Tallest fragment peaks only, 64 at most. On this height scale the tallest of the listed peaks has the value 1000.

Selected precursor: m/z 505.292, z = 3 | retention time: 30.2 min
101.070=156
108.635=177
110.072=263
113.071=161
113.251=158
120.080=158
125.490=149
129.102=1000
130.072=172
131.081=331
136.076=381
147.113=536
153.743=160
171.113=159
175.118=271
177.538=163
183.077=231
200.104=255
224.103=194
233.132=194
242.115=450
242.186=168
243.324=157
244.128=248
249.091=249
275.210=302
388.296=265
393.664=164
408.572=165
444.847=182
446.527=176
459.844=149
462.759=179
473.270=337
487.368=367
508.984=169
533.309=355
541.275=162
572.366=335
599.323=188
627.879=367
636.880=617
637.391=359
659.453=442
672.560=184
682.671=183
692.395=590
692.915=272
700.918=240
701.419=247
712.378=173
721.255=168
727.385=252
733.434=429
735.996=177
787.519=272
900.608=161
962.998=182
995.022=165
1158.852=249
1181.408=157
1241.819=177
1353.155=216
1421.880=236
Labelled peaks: 129.102 = y1-H2O, 147.113 = y1, 224.103 = b2-H2O, 242.115 = b2, 275.210 = y2, 388.296 = y3, 487.368 = y4, 572.366 = y10^2, 627.879 = y11-H2O^2, 636.880 = y11^2, 659.453 = y6, 692.395 = y12-NH3^2, 700.918 = y12^2, 701.419 = y12^2 iso1, 727.385 = b6, 787.519 = y7, 900.608 = y8
Suggested sequence: [Acetyl]-AQEDKLQTAVLKK (firm, 99%)
Mods: acetylation on the N-terminus | Calculated mass: 1512.8512 Da | Source protein: Caldesmon (CALD1, Q05682) | Position in protein: 423-435

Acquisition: This sample is of Homo sapiens origin. Protein cleavage by trypsin. The technique used to fragment the peptides was HCD.